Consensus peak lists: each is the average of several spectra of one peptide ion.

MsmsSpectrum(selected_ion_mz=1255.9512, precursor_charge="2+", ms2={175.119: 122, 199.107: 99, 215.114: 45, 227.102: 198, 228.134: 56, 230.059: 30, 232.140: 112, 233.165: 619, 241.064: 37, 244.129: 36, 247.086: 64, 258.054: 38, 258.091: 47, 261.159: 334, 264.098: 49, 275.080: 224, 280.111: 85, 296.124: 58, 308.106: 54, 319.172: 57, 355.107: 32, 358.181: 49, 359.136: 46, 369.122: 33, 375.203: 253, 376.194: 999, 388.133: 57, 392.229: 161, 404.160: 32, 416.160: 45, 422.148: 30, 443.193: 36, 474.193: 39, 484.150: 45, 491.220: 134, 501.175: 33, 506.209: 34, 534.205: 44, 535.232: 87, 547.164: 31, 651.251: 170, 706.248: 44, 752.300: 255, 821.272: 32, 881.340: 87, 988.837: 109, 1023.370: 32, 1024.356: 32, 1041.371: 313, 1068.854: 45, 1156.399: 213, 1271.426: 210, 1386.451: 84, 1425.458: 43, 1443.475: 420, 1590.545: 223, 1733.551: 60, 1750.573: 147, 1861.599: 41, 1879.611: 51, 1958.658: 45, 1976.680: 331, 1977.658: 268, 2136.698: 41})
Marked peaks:
* 175.12 = y1
* 232.14 = y2
* 319.17 = y3
* 376.19 = y4
* 491.22 = y5
* 651.25 = y6
* 752.30 = y7
* 881.34 = y8
* 1041.37 = y9
* 1156.40 = y10
* 1271.43 = y11
* 1386.45 = y12
* 1443.48 = y13
* 1590.55 = y14
* 1750.57 = y15
* 1879.61 = y16
* 1976.68 = y17
* 988.84 = y17(2+)
* 2136.70 = y18
* 1068.85 = y18(2+)
* 261.16 = b2
* 375.20 = b3
* 535.23 = b4
* 215.11 = y2-NH3
* 358.18 = y4-H2O
* 474.19 = y5-NH3
* 1023.37 = y9-H2O
* 1425.46 = y13-H2O
* 1733.55 = y15-NH3
* 1861.60 = y16-H2O
* 1958.66 = y17-H2O
* 233.17 = a2
* 199.11 = int PE-CO
* 227.10 = int PE
* 228.13 = int IN
* 247.09 = int NC[+57.0215]-CO
* 258.09 = int C[+57.0215]P
* 275.08 = int NC[+57.0215]
* 280.11 = int C[+57.0215]F-CO
* 308.11 = int C[+57.0215]F
* 501.18 = int NC[+57.0215]PE
* 534.21 = int PEC[+57.0215]F
* 547.16 = int C[+57.0215]PEC[+57.0215]
* 706.25 = int PEC[+57.0215]FGD
* 1024.36 = y9-H2O+i
* 1977.66 = y17+i
Plausible peptides: {"FINC[+57.0215]PEC[+57.0215]FGDDDC[+57.0215]ETC[+57.0215]DGSGR": 0.99}
Formula: C98H143N29O41S4 | Calculated monoisotopic mass: 2509.8879 Da

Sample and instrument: Sample: Escherichia coli. Fragmented using HCD.